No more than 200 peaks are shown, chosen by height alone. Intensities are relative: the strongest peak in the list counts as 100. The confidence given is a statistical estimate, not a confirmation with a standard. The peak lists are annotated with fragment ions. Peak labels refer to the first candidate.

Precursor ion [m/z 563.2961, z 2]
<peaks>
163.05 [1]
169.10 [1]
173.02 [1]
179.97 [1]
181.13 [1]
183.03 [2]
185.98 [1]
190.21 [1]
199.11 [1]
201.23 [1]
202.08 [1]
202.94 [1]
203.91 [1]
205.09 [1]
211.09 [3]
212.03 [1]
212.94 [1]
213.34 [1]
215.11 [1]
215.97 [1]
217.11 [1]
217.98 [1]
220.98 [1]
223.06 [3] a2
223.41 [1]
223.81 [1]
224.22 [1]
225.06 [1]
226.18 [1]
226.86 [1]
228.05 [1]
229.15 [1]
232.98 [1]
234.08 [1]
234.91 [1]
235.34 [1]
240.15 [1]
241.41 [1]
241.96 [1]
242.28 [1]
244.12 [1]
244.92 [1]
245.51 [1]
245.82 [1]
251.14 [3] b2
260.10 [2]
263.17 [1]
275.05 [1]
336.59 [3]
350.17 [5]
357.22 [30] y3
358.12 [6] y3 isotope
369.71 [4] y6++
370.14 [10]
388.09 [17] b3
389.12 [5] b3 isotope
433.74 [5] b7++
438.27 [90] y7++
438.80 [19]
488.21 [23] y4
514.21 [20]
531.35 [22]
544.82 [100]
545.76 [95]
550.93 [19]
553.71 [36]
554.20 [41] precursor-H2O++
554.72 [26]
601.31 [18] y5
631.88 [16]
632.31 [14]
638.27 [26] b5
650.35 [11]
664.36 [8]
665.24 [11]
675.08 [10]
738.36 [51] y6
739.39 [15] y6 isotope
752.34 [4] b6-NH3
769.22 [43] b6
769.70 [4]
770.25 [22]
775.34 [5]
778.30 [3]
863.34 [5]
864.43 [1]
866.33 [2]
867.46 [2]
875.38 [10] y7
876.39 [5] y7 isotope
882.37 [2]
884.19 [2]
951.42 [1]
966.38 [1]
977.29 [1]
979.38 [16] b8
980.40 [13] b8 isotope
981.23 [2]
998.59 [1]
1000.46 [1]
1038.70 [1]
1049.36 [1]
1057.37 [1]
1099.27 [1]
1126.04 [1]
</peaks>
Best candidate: SYHHLMPLK, probability 0.99
Modifications: none
Monoisotopic mass: 1124.5801 Da
Precursor mass error: -2.2 ppm
Backbone bonds with an ion: 7 of 8
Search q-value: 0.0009
Taxon: Saccharomyces cerevisiae
Observed mass: 1124.578 Da
Stretches of unproven order: S1-Y2

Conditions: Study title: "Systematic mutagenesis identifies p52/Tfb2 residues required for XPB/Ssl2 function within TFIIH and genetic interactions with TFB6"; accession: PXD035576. Biological source: Saccharomyces cerevisiae. Conditions of this sample: material: Rad3-protein A immunoprecipitate (TFIIH) from whole-cell extract; medium: CSM minus leucine; extract: IgG pull-down, TEV elution, trypsin digest. Enzyme used for proteolysis: trypsin. Instrument = Orbitrap Eclipse. MS2 resolution: low (0.5 m/z tolerance).